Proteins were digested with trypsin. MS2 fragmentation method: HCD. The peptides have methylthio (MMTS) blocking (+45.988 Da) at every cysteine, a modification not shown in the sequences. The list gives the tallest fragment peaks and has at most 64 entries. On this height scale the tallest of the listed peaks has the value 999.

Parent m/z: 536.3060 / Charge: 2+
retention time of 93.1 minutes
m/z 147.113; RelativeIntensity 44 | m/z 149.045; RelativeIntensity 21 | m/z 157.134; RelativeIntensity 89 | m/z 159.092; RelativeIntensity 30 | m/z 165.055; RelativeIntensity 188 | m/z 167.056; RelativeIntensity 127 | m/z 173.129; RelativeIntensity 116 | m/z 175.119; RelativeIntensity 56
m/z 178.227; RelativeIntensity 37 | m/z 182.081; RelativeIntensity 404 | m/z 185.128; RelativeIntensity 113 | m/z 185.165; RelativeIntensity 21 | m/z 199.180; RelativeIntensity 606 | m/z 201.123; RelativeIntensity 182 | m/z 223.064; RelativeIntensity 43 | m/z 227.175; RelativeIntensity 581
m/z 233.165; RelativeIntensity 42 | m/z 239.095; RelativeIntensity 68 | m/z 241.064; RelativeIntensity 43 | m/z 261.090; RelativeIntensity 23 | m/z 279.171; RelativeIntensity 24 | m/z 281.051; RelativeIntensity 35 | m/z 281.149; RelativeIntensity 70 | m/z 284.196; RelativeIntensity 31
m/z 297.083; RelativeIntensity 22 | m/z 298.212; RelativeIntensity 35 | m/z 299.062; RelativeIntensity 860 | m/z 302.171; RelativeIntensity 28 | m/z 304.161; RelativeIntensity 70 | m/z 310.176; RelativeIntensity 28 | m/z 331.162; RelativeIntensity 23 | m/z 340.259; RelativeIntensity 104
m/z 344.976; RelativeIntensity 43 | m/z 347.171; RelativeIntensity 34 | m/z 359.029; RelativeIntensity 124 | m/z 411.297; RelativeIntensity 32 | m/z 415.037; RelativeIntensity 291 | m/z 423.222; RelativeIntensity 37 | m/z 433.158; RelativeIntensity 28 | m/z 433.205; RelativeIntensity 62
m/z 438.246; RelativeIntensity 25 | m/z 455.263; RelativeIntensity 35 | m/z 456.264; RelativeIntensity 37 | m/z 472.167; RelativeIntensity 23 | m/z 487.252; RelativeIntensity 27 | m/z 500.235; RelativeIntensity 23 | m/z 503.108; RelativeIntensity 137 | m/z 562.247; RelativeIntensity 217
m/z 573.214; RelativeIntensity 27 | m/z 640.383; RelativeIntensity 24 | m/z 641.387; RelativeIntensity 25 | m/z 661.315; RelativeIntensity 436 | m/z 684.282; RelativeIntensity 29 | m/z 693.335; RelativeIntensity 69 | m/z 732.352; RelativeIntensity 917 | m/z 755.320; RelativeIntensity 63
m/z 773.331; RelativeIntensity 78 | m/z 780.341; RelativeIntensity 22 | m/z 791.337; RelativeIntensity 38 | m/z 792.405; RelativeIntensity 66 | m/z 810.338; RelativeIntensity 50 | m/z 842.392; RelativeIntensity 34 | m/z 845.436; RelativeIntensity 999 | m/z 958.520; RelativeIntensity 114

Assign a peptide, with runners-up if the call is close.
LLIAVEEER
Assignment confidence: confident, 99%

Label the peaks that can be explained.
y7 845.436 | y6 732.352 | a2 199.180 | b2 227.175 | y5 661.315 | y4 562.247 | y8 958.520 | internal IA 185.128 | b3 340.259 | internal IA-CO 157.134 | y2 304.161 | y3 433.205 | y1 175.119 | y7++ 423.222 | internal LIA 298.212 | b4 411.297 | internal IAV 284.196 | y5++ 331.162

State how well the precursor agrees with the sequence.
By calculation the m/z is 536.3059, which means an error of +0.3 ppm.

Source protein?
Rho GTPase-activating protein 42 (Arhgap42, B2RQE8), residues 93 to 101.

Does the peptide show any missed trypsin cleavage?
No site was missed.

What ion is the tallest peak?
The signal at m/z 845.436 corresponds to y7, namely the last 7 residues (IAVEEER), charge 1+.